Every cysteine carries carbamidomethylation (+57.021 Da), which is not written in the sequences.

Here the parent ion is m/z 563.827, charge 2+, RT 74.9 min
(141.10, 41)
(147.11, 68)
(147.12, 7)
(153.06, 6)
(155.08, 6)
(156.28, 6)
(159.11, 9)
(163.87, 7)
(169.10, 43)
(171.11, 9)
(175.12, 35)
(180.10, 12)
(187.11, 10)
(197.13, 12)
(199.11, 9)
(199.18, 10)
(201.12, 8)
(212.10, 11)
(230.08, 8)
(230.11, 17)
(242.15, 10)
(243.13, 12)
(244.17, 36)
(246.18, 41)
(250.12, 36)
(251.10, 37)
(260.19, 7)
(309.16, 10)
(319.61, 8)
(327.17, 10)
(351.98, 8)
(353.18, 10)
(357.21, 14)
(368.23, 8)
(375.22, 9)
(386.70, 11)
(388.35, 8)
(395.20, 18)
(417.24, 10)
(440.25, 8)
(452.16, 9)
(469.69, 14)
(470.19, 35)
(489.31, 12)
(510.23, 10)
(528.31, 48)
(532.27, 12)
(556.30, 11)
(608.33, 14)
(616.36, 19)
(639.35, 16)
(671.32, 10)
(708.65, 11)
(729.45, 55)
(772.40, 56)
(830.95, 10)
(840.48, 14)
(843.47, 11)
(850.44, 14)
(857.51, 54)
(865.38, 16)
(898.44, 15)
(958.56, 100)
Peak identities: 958.56 = y8; 147.11 = y1; 729.45 = y6; 857.51 = y7; 528.31 = y9^2+; 169.10 = b2; 246.18 = y2; 141.10 = a2; 616.36 = y5; 230.11 = int. TQ; 639.35 = b6; 840.48 = y7-17; 357.21 = y3-18; 243.13 = int. IE; 212.10 = int. TQ-18; 327.17 = int. PTQ; 309.16 = int. PTQ-18; 242.15 = a3; 171.11 = int. PT-28; 375.22 = y3; 199.11 = int. PT; 440.25 = int. PTQL
Assignment: APTQLQIEVK (0.99)
Bonds covered: 9 of 9
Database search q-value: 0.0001
Protein match: Putative phosphodiesterase (glpQ, Q6MN75)
Protein positions: 92-101
Measured neutral mass: 1125.639 Da

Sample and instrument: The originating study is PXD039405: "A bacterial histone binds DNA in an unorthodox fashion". Sample details: organism: Bdellovibrio bacteriovorus; material: cells; extract: whole cell extract; method: Q Exactive, HCD, 120 min gradient. Protease: trypsin. The technique used to fragment the peptides was HCD.